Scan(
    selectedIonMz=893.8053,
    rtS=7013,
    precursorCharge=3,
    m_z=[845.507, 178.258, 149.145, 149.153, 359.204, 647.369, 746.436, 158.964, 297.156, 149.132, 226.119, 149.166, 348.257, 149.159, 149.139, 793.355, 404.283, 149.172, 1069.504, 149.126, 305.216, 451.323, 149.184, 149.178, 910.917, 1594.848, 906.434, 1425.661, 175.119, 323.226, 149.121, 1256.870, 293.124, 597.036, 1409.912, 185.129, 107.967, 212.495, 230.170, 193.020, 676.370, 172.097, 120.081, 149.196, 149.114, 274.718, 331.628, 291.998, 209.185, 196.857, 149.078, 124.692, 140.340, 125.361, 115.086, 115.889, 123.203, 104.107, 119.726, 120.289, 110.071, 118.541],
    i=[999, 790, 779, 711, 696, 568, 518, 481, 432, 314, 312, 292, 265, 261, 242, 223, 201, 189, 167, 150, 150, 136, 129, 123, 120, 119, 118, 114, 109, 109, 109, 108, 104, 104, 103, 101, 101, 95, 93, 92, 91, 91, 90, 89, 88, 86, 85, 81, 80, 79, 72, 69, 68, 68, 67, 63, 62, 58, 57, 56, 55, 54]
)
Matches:
#1 [TMTpro]-VQDVVPQALLDQYLSMTDPSR | 0.99
Mods: a TMTpro tag on the N-terminus
Calculated mass: 2678.3910 Da
Cleavages seen: 10 of 20
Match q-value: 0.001
Protein: Serine/threonine-protein phosphatase 4 regulatory subunit 1 (Ppp4r1, Q8K2V1)
Precursor neutral mass: 2678.394 Da
Order taken from the database: Q2-D3, P6-L9, L10-Q12, S15-D18, P19-S20
Peak identities: 175.119 y1; 297.156 int. PQA; 305.216 intact tag; 359.204 y3; 404.283 b1; 647.369 b3; 746.436 b4; 793.355 y7; 845.507 b5; 906.434 y8; 1069.504 y9; 1425.661 y12

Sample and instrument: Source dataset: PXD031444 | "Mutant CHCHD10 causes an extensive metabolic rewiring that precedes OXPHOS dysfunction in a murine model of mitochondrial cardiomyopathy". The sample was prepared from Mus musculus. Conditions of this sample: material: heart. Digest: trypsin. Spectra were recorded on Orbitrap Fusion Lumos using HCD fragmentation.